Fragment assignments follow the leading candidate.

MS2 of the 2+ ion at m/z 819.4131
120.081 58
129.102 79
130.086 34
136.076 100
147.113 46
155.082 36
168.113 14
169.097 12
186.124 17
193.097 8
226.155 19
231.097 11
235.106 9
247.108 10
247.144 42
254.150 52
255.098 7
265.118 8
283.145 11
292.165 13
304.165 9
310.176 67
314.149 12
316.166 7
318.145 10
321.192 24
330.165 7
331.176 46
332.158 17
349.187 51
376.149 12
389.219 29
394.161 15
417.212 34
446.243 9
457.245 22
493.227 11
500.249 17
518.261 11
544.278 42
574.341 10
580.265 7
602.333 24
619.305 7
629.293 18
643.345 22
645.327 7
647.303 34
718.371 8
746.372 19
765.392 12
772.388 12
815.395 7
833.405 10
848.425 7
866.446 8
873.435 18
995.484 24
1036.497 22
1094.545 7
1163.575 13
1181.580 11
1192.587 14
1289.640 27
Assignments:
  120.081 F immonium
  129.102 y1-H2O
  130.086 y1-NH3
  136.076 Y immonium
  147.113 y1
  155.082 int(PG)
  168.113 b2-H2O
  169.097 b2-NH3
  186.124 b2
  231.097 int(TE)
  235.106 int(SF)
  247.108 int(YT-H2O)
  254.150 int(PGV)
  265.118 int(YT)
  292.165 y2-H2O
  310.176 y2
  318.145 int(GYP)
  321.192 a3
  330.165 int(TEV)
  331.176 b3-H2O
  332.158 b3-NH3
  349.187 b3
  376.149 int(YTE-H2O)
  394.161 int(YTE)
  417.212 int(YPGV)
  446.243 b4
  457.245 y3
  493.227 int(VYTE)
  518.261 int(PGVYT)
  544.278 y4
  602.333 b6
  643.345 y5
  645.327 y11²⁺
  647.303 int(PGVYTE)
  765.392 b7
  772.388 y6
  848.425 b8-H2O
  866.446 b8
  873.435 y7
  995.484 b9
  1036.497 y8
  1094.545 b10
  1163.575 b11-H2O
  1181.580 b11
  1192.587 y10
  1289.640 y11
Best candidate: KGYPGVYTEVSFYK
Est. probability: 0.99
Modifications: none; Monoisotopic mass: 1636.8137 Da; Matched intensity: 82%; Bond coverage: 11 of 13; Observed mass: 1636.812 Da; Order not fixed by the main ion series: K1-G2, G5-V6

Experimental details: Note that fragmentation was by HCD. Material: synthetic peptides.